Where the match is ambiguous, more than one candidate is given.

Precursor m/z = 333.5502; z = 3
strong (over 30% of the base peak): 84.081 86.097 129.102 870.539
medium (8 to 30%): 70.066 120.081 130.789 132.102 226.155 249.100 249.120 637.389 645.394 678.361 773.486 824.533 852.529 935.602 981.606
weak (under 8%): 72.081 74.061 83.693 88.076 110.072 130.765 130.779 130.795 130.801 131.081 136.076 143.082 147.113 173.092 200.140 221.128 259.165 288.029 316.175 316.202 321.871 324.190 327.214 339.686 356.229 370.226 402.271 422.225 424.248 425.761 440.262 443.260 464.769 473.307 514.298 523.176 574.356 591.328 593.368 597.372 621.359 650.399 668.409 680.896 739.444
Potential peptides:
1. KPKATAKAAL | almost certain, 99%
Modified residues: none
Precursor error: +0.4 ppm
Matched intensity: 47%
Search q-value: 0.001
Protein: Nucleolar and coiled-body phosphoprotein 1 (NOLC1, Q14978)
Order not fixed by the main ion series: K7-A9
Assignments: Imm-P (70.066), Imm-T (74.061), Imm-K-NH3 (84.081), Imm-L/I (86.097), y1+ (132.102), b2+ (226.155), y4+ (402.271), b9-NH3++ (425.761), y5+ (473.307), y6+ (574.356), b6+ (597.372), y7+ (645.394), y8+ (773.486), y9-H2O+ (852.529), y9+ (870.539)

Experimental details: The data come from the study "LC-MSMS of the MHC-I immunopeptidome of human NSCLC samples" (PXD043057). Sample species: Homo sapiens. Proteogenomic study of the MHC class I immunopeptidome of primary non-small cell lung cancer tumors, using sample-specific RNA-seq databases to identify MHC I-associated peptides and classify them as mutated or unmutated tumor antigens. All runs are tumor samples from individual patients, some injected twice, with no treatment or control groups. The sample: material: lung tumor tissue; clinical group: non-small cell lung carcinoma; extract: MHC class I immunoprecipitation (W6/32), eluted peptides. No protease digestion was performed before the peptides were measured. Spectra from orbitrap.